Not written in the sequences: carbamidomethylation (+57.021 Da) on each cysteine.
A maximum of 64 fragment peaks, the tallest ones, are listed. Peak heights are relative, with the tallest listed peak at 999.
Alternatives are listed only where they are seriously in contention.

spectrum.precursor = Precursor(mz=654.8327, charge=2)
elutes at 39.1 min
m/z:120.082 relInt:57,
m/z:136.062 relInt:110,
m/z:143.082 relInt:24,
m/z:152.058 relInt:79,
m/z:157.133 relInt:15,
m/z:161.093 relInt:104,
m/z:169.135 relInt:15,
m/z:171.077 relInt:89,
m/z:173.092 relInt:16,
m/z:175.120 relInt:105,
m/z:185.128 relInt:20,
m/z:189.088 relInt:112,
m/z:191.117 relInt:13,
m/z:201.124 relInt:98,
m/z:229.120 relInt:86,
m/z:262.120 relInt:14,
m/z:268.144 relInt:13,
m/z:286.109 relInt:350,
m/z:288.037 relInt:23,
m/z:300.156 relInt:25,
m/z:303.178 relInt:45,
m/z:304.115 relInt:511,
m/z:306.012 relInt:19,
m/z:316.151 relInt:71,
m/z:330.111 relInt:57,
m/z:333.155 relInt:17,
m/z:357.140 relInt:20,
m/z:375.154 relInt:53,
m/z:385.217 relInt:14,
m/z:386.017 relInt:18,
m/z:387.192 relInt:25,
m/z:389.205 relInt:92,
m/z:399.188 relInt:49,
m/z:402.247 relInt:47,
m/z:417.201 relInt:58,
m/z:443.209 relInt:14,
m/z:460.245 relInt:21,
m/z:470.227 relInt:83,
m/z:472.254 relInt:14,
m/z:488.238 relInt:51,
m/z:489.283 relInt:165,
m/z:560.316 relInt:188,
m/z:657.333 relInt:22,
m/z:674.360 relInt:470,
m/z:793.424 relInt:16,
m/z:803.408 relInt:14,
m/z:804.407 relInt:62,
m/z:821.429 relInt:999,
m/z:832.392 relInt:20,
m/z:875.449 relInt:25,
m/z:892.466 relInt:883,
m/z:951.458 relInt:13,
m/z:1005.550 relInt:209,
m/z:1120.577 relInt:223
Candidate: TSDLAFNASVQR (confidence 99%)
Molecular formula: C55H89N17O20; Matched intensity: 84%; Order not fixed by the main ion series: T1-S2
Labelled peaks:
m/z:120.082 relInt:57 ion:imm F,
m/z:136.062 relInt:110 ion:n/a,
m/z:143.082 relInt:24 ion:n/a,
m/z:152.058 relInt:79 ion:n/a,
m/z:157.133 relInt:15 ion:internal-LA-CO,
m/z:161.093 relInt:104 ion:a2,
m/z:169.135 relInt:15 ion:n/a,
m/z:171.077 relInt:89 ion:b2-H2O,
m/z:173.092 relInt:16 ion:n/a,
m/z:175.120 relInt:105 ion:y1,
m/z:185.128 relInt:20 ion:internal-LA,
m/z:189.088 relInt:112 ion:b2,
m/z:191.117 relInt:13 ion:n/a,
m/z:201.124 relInt:98 ion:internal-DL-CO,
m/z:229.120 relInt:86 ion:internal-DL,
m/z:262.120 relInt:14 ion:internal-FN,
m/z:268.144 relInt:13 ion:n/a,
m/z:286.109 relInt:350 ion:n/a,
m/z:288.037 relInt:23 ion:n/a,
m/z:300.156 relInt:25 ion:internal-DLA,
m/z:303.178 relInt:45 ion:y2,
m/z:304.115 relInt:511 ion:b3,
m/z:306.012 relInt:19 ion:n/a,
m/z:316.151 relInt:71 ion:internal-SDL,
m/z:330.111 relInt:57 ion:n/a,
m/z:333.155 relInt:17 ion:internal-AFN,
m/z:357.140 relInt:20 ion:n/a,
m/z:375.154 relInt:53 ion:n/a,
m/z:385.217 relInt:14 ion:y3-NH3,
m/z:386.017 relInt:18 ion:n/a,
m/z:387.192 relInt:25 ion:n/a,
m/z:389.205 relInt:92 ion:a4,
m/z:399.188 relInt:49 ion:b4-H2O,
m/z:402.247 relInt:47 ion:y3,
m/z:417.201 relInt:58 ion:b4,
m/z:443.209 relInt:14 ion:n/a,
m/z:460.245 relInt:21 ion:a5,
m/z:470.227 relInt:83 ion:b5-H2O,
m/z:472.254 relInt:14 ion:y4-NH3,
m/z:488.238 relInt:51 ion:b5,
m/z:489.283 relInt:165 ion:y4,
m/z:560.316 relInt:188 ion:y5,
m/z:657.333 relInt:22 ion:y6-NH3,
m/z:674.360 relInt:470 ion:y6,
m/z:793.424 relInt:16 ion:n/a,
m/z:803.408 relInt:14 ion:n/a,
m/z:804.407 relInt:62 ion:y7-NH3,
m/z:821.429 relInt:999 ion:y7,
m/z:832.392 relInt:20 ion:n/a,
m/z:875.449 relInt:25 ion:n/a,
m/z:892.466 relInt:883 ion:y8,
m/z:951.458 relInt:13 ion:n/a,
m/z:1005.550 relInt:209 ion:y9,
m/z:1120.577 relInt:223 ion:y10

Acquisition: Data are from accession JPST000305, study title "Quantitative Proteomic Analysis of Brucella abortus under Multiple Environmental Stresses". The sample analysed here came from Brucella abortus. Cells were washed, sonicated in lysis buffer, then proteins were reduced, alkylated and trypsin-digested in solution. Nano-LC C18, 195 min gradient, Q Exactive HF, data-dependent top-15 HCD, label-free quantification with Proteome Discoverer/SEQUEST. Experimental condition: strain: 104-M; material: cells. The enzyme used for digestion was trypsin.